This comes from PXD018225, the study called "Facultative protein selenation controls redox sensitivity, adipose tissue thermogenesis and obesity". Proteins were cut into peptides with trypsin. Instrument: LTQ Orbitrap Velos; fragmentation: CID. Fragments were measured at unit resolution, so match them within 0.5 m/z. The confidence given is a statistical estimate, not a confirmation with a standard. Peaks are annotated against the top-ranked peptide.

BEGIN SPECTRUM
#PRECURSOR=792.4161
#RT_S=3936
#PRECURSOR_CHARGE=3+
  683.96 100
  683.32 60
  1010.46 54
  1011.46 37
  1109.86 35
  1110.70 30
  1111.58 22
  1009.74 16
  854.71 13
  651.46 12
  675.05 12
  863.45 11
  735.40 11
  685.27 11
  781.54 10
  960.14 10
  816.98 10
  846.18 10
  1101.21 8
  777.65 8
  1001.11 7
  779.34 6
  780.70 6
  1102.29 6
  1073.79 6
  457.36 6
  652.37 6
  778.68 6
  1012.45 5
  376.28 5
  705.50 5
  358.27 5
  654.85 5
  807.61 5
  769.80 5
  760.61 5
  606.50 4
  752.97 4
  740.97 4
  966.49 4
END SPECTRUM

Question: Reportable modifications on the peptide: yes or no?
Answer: Yes, record a TMT 6/10/11-plex tag on the N-terminus, N-ethylmaleimide on C3 and a TMT 6/10/11-plex tag on K14.

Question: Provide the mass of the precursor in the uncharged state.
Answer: The value is 2374.226 Da, the product of (m/z − 1.00728) and 3.

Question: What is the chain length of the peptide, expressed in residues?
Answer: Number of residues: 14.

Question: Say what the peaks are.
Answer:
- 376.28: y1
- 457.36: b2
- 651.46: y3
- 652.37: y3 13C
- 683.32: y8++
- 685.27: b3
- 705.50: b9++
- 740.97: y9++
- 846.18: y11++
- 960.14: y12++
- 966.49: y5
- 1009.74: y13++
- 1010.46: b6
- 1011.46: b6 13C

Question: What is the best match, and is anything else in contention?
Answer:
* [+229.1629]-QVC[+125.0477]PLDNREWEFQK[+229.1629] (prob. 99%)

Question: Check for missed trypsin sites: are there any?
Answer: 1, C-terminal to R8.

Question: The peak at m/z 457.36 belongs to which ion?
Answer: At m/z 457.36: b2, corresponding to the first 2 residues (QV), charge 1+.

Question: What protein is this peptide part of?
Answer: E3 ubiquitin-protein ligase RBX1 (Rbx1, P62878), residues 92 to 105.

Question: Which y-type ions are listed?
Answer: y1, y3, y5, y8, y9, y11, y12 and y13.